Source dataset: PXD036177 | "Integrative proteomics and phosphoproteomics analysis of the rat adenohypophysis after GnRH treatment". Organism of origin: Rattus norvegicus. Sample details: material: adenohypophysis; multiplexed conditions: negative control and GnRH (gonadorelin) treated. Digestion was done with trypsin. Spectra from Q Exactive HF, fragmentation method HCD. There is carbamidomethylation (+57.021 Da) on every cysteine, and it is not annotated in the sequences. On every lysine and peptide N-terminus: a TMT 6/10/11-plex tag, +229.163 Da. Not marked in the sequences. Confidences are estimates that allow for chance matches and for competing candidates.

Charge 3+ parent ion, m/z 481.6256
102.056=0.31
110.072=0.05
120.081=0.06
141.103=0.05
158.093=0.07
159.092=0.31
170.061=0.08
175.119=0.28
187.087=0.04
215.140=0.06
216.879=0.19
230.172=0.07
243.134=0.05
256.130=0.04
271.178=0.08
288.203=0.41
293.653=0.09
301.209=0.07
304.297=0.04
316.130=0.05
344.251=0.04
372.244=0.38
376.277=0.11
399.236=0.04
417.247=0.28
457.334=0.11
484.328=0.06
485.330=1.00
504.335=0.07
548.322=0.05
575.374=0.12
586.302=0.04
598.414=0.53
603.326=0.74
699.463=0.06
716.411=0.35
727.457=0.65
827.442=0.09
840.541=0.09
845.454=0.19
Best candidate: AALLELWELR
Confidence: 99%
Modifications: only the fixed ones
Formula: C65[13C]4H112N15[15N]O17
Precursor error: +3.7 ppm
Matched intensity: 87%
Measured neutral mass: 1441.855 Da
Residues the ladder does not order: none
Explained peaks: 102.056 imm(E); 158.093 y1-NH3; 159.092 imm(W); 175.119 y1; 215.140 LE-CO internal; 230.172 intact tag; 243.134 LE internal; 271.178 y2-NH3; 288.203 y2; 293.653 y4-NH3^2; 301.209 b1; 316.130 WE internal; 344.251 a2; 372.244 b2; 399.236 y3-H2O; 417.247 y3; 457.334 a3; 485.330 b3; 586.302 y4-NH3; 598.414 b4; 603.326 y4; 699.463 a5; 716.411 y5; 727.457 b5; 827.442 y6-H2O; 840.541 b6; 845.454 y6